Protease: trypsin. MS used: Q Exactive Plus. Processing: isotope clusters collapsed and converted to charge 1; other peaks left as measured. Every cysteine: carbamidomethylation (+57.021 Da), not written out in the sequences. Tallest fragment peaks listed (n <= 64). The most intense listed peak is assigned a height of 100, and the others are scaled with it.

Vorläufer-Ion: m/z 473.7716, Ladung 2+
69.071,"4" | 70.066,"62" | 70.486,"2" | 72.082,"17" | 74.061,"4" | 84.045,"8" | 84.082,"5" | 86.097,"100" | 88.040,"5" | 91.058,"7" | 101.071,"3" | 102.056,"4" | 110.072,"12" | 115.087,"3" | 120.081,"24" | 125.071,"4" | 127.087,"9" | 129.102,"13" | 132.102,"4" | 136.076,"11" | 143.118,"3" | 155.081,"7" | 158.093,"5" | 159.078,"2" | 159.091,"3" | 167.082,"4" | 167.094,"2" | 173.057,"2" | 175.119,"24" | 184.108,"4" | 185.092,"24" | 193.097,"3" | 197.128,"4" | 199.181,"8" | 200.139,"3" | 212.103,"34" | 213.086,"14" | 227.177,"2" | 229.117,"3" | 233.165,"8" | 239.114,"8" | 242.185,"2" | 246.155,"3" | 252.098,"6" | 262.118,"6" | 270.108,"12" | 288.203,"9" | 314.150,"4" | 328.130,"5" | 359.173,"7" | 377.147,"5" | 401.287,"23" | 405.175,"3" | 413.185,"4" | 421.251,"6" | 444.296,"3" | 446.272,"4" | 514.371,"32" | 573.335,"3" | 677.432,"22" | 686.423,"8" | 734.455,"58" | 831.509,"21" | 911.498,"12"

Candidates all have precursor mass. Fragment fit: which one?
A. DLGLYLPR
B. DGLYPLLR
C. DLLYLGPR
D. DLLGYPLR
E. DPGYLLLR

Option: E; peptide: DPGYLLLR. Compare the matched b and y ions: 3 for A, 5 for B, 3 for C, 4 for D and 9 for E.

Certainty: secure, 99%
Fragment ions: Imm-P (70.066) | Imm-L/I (86.097) | a1 (88.040) | int PG-CO (127.087) | Imm-Y (136.076) | int PG (155.081) | y1-NH3 (158.093) | y1 (175.119) | a2 (185.092) | int LL-CO (199.181) | b2 (213.086) | int LL (227.177) | b3-H2O (252.098) | b3 (270.108) | y2 (288.203) | y3 (401.287) | y4 (514.371) | y5 (677.432) | y6 (734.455) | y7 (831.509)